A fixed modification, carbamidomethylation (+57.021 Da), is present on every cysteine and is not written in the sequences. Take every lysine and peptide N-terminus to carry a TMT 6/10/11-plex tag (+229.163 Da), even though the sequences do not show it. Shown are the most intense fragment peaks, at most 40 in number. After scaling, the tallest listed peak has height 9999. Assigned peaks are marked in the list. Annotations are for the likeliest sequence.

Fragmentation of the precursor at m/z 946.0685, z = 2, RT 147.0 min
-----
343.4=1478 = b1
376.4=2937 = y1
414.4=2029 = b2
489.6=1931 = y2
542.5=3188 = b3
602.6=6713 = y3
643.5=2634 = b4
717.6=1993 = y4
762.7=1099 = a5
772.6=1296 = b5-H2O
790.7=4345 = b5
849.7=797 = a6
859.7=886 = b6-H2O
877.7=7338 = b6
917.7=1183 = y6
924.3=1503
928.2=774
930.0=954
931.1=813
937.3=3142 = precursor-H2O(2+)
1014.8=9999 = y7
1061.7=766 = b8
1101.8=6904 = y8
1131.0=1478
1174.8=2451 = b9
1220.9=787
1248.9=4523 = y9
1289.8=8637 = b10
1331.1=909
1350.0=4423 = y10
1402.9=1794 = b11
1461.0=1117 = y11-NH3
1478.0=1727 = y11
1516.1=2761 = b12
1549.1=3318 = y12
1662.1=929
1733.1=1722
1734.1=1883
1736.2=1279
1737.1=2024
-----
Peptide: LAQTFSPSIDILK (confident, 99%)
PTMs: only the fixed ones; Error: -0.4 ppm; Explained intensity: 86%; Backbone bonds with an ion: 12 of 12; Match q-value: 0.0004; From protein: Threonine synthase-like 1 (Thnsl1, Q8BH55); Protein positions: 556-568; Observed mass: 1890.122 Da; Residues the ladder does not order: none

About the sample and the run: This one is from Mus musculus. Cross-sectional aging study of hearts from genetically diverse Diversity Outbred mice at 6, 12 and 18 months of age, combining transcriptome and TMT proteome data to find age-related changes and genetic loci modulating them. Ten mice of mixed age and sex were labelled per TMT 10-plex batch, and each batch was fractionated. Experimental condition: strain: Diversity Outbred; material: heart; mixed in run: 10 mice of ages 6, 12 and 18 months, both sexes. Digestion: trypsin. Precursors were fragmented using CID; instrument: Orbitrap Fusion. Expect fragment mass errors of up to 0.5 m/z.